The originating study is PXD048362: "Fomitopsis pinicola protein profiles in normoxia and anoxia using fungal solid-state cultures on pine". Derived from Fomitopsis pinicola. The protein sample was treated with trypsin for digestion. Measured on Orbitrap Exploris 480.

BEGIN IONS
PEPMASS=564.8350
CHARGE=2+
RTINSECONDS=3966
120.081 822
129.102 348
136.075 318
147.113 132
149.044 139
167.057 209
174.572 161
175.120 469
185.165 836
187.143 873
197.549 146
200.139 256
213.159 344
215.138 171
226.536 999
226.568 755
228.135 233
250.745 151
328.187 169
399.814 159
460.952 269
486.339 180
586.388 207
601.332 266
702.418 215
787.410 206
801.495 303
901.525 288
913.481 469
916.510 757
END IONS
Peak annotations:
175.120 y1
486.339 y4
702.418 y6
801.495 y7
916.510 y8
213.159 b2
328.187 b3
185.165 a2
ID: LVDVTDVIVR
Probability: 0.99
Elemental formula: C50H89N13O16
Intensity explained: 30%
Bond coverage: 5 of 9
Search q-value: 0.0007
Protein match: Ras GTPase-activating protein (FOMPIDRAFT_1035283, S8EHF4)
Precursor neutral mass: 1127.655 Da
Order not fixed by the main ion series: L1-V2, T5-D6, V7-V9